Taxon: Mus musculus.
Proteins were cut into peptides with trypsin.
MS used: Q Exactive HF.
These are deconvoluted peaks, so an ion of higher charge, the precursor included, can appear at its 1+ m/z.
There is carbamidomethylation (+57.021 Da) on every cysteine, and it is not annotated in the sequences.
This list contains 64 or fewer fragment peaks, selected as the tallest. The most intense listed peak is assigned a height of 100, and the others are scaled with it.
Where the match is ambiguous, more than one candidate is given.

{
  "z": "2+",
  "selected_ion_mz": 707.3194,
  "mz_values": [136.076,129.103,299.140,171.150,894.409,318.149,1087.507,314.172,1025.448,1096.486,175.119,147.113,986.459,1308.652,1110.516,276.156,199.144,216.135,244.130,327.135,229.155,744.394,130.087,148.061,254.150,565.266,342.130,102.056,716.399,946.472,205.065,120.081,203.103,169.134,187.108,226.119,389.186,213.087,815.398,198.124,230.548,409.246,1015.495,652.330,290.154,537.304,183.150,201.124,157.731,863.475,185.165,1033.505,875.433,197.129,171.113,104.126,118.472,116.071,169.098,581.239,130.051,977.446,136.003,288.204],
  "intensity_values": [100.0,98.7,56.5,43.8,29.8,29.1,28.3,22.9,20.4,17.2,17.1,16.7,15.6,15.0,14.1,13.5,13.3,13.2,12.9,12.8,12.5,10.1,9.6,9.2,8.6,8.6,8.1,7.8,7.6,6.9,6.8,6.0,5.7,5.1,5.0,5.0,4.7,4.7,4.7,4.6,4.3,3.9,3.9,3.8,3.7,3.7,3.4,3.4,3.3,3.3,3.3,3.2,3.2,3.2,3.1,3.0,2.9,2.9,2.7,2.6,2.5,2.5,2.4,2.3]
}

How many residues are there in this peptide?
It has 11 residues.

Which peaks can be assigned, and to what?
147.113	y1
409.246	y3
537.304	y4
652.330	y5
815.398	y6
986.459	y8
1087.507	y9
327.135	b2
129.103	y1-H2O
130.087	y1-NH3
229.155	y2-NH3
581.239	b5-H2O
299.140	a2
136.076	imm(Y)

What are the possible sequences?
YYTGNYDQYVK
Estimated confidence: 90%

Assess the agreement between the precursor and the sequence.
Computed m/z 707.3197, giving -0.4 ppm error.